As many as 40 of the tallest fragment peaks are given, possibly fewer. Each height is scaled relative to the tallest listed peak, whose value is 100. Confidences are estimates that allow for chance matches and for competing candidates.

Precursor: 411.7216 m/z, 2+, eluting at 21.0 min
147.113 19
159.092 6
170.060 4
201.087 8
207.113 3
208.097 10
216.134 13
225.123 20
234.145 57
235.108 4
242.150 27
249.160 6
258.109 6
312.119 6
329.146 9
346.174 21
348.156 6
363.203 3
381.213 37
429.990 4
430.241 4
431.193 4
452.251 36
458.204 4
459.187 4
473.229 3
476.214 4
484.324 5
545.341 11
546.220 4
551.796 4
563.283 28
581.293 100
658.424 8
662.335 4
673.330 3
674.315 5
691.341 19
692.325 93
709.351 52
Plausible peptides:
* LQEAFSK (confident, 99%)
Mods: none
Theoretical neutral mass: 821.4283 Da
Intensity explained: 85%
Bond coverage: 6 of 6
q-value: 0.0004
Observed mass: 821.429 Da
Order taken from the database: none
Marked peaks:
147.113 19 y1
159.092 6 ?
170.060 4 ?
201.087 8 EA internal
207.113 3 FS-CO internal
208.097 10 ?
216.134 13 y2-H2O
225.123 20 b2-NH3
234.145 57 y2
235.108 4 FS internal
242.150 27 b2
249.160 6 ?
258.109 6 QE internal
312.119 6 ?
329.146 9 QEA internal
346.174 21 y6-H2O^2
348.156 6 EAF internal
363.203 3 y3-H2O
381.213 37 y3
429.990 4 ?
430.241 4 ?
431.193 4 ?
452.251 36 y4
458.204 4 ?
459.187 4 ?
473.229 3 ?
476.214 4 QEAF internal
484.324 5 ?
545.341 11 ?
546.220 4 ?
551.796 4 ?
563.283 28 y5-H2O
581.293 100 y5
658.424 8 ?
662.335 4 ?
673.330 3 ?
674.315 5 ?
691.341 19 y6-H2O
692.325 93 y6-NH3
709.351 52 y6

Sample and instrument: The study's record names Homo sapiens and Mus musculus. Sample details: genotype: JMJD5 wild type. Digestion enzyme: trypsin. Which instrument and fragmentation? Orbitrap Fusion Lumos and HCD.